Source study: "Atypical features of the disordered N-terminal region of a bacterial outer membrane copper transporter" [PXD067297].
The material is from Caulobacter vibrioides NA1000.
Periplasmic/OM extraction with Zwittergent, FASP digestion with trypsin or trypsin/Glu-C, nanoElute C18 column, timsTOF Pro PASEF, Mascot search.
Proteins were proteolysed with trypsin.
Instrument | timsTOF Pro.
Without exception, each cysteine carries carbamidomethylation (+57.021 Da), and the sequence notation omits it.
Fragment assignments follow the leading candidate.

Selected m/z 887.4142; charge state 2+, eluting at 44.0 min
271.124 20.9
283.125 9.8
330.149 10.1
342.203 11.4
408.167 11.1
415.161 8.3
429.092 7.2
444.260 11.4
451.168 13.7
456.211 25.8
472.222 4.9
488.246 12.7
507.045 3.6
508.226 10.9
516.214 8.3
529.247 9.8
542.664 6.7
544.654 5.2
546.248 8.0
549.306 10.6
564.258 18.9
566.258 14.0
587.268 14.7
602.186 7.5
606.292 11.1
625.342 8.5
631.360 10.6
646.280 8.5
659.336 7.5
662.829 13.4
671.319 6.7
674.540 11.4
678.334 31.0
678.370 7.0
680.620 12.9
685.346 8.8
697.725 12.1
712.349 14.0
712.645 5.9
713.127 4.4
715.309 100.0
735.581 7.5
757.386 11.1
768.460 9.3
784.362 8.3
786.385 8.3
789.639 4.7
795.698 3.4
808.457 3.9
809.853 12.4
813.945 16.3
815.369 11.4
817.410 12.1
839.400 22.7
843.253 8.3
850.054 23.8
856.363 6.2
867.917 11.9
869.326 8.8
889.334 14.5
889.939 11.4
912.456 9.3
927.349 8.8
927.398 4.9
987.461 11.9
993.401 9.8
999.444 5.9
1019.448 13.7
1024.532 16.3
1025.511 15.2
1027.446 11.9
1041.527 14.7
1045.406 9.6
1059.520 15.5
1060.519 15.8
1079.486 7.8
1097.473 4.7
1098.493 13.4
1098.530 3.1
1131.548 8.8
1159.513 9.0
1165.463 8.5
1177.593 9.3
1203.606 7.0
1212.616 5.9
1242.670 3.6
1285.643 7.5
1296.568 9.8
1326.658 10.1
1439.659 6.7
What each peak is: {"451.17": "y(4)", "564.26": "y(5)", "1059.52": "y(10)", "415.16": "b(4)", "516.21": "b(5)", "715.31": "b(7)", "927.40": "b(9)", "1097.47": "b(11)", "546.25": "y(5)-H2O", "659.34": "y(6)-H2O", "1041.53": "y(10)-H2O", "1079.49": "b(11)-H2O", "330.15": "internal-PMT", "342.20": "internal-LLD", "529.25": "internal-PMTQA", "1060.52": "y(10) isotope"}
Proposed peptide: DAPMTQAPDAVLLDTSE
Confidence: 0.85
Elemental formula: C74H120N18O30S
Monoisotopic mass: 1772.8138 Da
Bonds covered: 7 of 16
Source protein: Cytidylate kinase (cmk, B8H6A7)
Organism: Caulobacter vibrioides
Peptide ends: one end was not made by the enzyme